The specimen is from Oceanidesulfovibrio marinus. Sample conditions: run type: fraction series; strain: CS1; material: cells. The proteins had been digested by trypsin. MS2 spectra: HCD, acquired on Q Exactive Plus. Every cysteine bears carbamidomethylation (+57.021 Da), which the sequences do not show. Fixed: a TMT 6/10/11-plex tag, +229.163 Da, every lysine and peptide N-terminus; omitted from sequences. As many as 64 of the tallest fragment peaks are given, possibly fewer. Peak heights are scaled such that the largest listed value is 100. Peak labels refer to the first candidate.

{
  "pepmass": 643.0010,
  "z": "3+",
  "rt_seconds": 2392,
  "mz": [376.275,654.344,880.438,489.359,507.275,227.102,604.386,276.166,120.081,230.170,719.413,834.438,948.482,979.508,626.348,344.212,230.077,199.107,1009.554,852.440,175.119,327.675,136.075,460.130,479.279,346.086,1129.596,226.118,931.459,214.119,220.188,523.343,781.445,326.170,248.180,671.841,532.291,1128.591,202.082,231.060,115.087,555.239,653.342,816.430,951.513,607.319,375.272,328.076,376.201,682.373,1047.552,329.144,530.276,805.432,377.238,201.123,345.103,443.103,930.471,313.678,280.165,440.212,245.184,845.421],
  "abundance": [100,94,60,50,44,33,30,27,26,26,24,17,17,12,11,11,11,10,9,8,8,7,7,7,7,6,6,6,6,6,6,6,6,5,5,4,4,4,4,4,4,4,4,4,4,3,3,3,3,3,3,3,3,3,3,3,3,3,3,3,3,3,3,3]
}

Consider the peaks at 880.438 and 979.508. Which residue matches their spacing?
A difference of 99.070 is observed; it matches valine (V), residue mass 99.068.

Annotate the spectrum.
y1 376.275
y2 489.359
y2^2+ 245.184
y3 604.386
y4 719.413
y5 834.438
y6 948.482
y7 1047.552
b1 344.212
b2 507.275
b3 654.344
b5 880.438
b6 979.508
y5-H2O 816.430
y6-H2O 930.471
y6-NH3 931.459
a2 479.279
a3 626.348
a5 852.440
a6 951.513
PE-CO internal 199.107
ND-CO internal 202.082
VN internal 214.119
PE internal 227.102
ND internal 230.077
DD internal 231.060
PEV internal 326.170
VND internal 329.144
NDD internal 345.103
DDD internal 346.086
PEVN internal 440.212
NDDD internal 460.130
PEVND internal 555.239
immonium F 120.081
immonium Y 136.075
cleaved tag 230.170

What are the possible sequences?
NYFPEVNDDDLK (0.99)